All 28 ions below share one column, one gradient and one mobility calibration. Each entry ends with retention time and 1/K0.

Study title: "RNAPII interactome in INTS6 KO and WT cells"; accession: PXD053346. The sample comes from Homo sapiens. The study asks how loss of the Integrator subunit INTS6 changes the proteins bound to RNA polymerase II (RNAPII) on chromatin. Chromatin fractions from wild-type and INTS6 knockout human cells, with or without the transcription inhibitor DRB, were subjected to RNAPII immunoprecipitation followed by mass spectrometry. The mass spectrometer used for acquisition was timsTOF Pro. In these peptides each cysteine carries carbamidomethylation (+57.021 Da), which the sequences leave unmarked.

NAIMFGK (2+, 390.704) RT 18.3 min; 1/K0 = 0.739
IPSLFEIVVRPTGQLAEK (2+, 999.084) RT 38.5 min; 1/K0 = 1.184
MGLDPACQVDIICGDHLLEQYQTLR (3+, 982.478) RT 38.6 min; 1/K0 = 1.036
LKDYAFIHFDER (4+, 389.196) RT 24.3 min; 1/K0 = 0.739
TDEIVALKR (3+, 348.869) RT 14.7 min; 1/K0 = 0.701
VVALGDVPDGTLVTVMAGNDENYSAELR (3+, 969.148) RT 41.0 min; 1/K0 = 0.994
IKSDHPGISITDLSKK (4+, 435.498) RT 15.7 min; 1/K0 = 0.759
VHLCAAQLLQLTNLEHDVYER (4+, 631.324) RT 36.0 min; 1/K0 = 0.874
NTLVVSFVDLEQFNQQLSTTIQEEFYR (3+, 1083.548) RT 42.9 min; 1/K0 = 1.184
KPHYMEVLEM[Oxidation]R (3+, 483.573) RT 16.6 min; 1/K0 = 0.759
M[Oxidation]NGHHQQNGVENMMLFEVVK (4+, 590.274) RT 28.5 min; 1/K0 = 0.860
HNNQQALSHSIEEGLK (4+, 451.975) RT 15.3 min; 1/K0 = 0.727
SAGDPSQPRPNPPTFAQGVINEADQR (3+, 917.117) RT 26.2 min; 1/K0 = 0.981
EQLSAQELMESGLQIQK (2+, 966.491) RT 33.1 min; 1/K0 = 1.097
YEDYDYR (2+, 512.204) RT 12.6 min; 1/K0 = 0.838
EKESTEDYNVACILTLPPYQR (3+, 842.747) RT 33.4 min; 1/K0 = 0.939
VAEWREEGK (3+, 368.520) RT 9.1 min; 1/K0 = 0.694
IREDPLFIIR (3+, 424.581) RT 29.1 min; 1/K0 = 0.746
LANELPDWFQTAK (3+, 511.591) RT 34.3 min; 1/K0 = 0.766
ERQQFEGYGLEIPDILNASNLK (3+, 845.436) RT 39.6 min; 1/K0 = 0.945
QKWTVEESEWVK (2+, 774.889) RT 22.6 min; 1/K0 = 0.991
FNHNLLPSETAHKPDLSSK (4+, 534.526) RT 15.8 min; 1/K0 = 0.797
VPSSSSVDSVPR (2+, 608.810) RT 13.1 min; 1/K0 = 0.864
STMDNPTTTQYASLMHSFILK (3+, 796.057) RT 36.9 min; 1/K0 = 1.015
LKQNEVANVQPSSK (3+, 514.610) RT 9.3 min; 1/K0 = 0.752
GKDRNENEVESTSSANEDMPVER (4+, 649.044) RT 12.3 min; 1/K0 = 0.814
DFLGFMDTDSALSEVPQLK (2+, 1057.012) RT 42.8 min; 1/K0 = 1.198
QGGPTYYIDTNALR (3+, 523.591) RT 26.4 min; 1/K0 = 0.784